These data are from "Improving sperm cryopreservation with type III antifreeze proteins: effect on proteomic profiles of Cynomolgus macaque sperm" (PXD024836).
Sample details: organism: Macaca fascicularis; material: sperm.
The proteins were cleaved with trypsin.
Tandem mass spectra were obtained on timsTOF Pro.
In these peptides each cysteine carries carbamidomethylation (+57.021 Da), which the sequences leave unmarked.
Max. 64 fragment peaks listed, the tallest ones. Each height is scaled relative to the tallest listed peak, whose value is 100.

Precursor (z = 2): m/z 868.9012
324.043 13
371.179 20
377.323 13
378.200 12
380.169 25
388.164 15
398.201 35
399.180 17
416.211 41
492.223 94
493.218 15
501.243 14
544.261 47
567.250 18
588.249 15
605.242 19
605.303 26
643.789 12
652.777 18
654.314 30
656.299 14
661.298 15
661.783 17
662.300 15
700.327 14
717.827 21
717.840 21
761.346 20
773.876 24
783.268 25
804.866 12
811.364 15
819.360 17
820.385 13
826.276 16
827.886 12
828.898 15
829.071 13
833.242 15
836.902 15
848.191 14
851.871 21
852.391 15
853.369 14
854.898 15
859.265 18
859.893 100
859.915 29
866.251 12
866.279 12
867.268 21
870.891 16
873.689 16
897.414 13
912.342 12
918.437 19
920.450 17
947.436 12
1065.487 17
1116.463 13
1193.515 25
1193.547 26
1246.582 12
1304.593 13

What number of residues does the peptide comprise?
Peptide length = 15 residues.

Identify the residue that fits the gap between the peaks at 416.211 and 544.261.
Observed 128.050, residue mass 128.059, matched to glutamine (Q).

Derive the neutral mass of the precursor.
Applying (m/z − 1.00728) × 2 yields 1735.788 Da.

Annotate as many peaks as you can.
y4 492.223 | b5 544.261 | b4 416.211 | b4-H2O 398.201 | b6-H2O 654.314 | p-H2O++ 859.915 | y10 1193.547 | y5 605.303 | y12++ 717.840 | y13++ 761.346 | y8 918.437 | y11-NH3++ 652.777 | b7 819.360 | b4-NH3 399.180 | y9 1065.487 | y11++ 661.298 | p-CH4SO++ 836.902 | y11-NH3 1304.593 | y14++ 804.866 | b8 947.436

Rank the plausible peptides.
#1 QSSIQQM[+15.9949]QNAIDTEK [almost certain]